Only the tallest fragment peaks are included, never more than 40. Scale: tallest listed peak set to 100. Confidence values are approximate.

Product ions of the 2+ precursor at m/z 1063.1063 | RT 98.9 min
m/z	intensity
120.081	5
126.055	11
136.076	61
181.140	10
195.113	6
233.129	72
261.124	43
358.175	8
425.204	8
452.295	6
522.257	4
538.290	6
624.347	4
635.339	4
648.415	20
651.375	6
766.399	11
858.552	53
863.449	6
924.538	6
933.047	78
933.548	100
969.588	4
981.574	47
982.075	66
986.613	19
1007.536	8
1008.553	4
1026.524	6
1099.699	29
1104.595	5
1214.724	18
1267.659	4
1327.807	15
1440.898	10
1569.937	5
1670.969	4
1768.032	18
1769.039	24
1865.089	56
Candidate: YPPPTELLDLQPLPVSALR[Label:13C(6)], 99%
Mods: a heavy SILAC label on R19
Chemical formula: C93[13C]6H159N23O28
Error: +2.6 ppm
Explained intensity: 94%
Cleavages seen: 14 of 18
Precursor neutral mass: 2124.198 Da
Residues whose order the peaks leave open: P12-L13, P14-V15, S16-L18
Fragment ions:
181.140	y(1)
452.295	y(4)
648.415	y(6)
858.552	y(8)
986.613	y(9)
1099.699	y(10)
1214.724	y(11)
1327.807	y(12)
1440.898	y(13)
1569.937	y(14)
1670.969	y(15)
1768.032	y(16)
1865.089	y(17)
933.047	y(17)++
981.574	y(18)++
261.124	b(2)
358.175	b(3)
1026.524	b(9)
1267.659	b(11)
969.588	y(9)-NH3
924.538	y(17)-NH3++
233.129	a(2)
195.113	int(PP)
425.204	int(PPTE)
522.257	int(PPPTE)
538.290	int(PPTEL)
635.339	int(PPPTEL)
651.375	int(PPTELL)
136.076	immonium Y
933.548	y(17)++ M+1
982.075	y(18)++ M+1
1769.039	y(16) M+1

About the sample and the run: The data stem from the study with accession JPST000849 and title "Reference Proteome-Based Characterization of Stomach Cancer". Material from Homo sapiens was analysed. Cleavage enzyme: trypsin. For these measurements the instrument was Q Exactive and fragmentation was done by HCD.